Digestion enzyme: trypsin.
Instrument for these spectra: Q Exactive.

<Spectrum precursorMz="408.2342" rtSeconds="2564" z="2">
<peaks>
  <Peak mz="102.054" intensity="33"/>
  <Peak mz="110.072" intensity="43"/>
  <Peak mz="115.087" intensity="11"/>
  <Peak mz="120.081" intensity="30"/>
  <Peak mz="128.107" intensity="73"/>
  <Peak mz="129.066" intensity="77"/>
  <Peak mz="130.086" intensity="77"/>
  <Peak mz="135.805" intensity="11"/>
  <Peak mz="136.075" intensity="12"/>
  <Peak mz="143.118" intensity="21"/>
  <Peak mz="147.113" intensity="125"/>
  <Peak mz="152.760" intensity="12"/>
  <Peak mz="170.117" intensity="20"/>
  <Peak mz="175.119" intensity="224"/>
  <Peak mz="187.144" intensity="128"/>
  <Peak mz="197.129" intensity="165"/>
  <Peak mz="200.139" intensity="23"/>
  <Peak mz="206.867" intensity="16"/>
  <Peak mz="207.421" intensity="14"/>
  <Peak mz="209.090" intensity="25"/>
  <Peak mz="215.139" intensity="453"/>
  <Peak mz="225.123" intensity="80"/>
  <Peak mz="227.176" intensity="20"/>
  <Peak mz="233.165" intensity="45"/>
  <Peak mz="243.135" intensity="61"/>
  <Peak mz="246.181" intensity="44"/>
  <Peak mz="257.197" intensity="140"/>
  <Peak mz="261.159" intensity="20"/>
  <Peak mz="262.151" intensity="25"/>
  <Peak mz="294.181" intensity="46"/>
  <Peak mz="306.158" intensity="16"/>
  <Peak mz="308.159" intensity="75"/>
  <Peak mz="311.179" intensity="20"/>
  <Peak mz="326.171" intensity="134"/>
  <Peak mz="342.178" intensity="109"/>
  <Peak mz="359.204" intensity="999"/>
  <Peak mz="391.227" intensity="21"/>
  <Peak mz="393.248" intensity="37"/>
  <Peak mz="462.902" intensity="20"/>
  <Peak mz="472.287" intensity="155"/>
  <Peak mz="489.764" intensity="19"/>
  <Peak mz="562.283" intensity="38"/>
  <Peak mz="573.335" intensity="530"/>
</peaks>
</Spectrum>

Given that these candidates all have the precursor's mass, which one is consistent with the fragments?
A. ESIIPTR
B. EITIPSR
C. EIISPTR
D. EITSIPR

Option B. Count the b and y ions that match: 1 for A, 6 for B, 3 for C and 4 for D.

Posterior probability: 0.99
Ions assigned: 102.054 is a1, 175.119 is y1, 215.139 is a2, 225.123 is b2-H2O, 243.135 is b2, 262.151 is y2, 326.171 is b3-H2O, 342.178 is y3-NH3, 359.204 is y3, 472.287 is y4, 573.335 is y5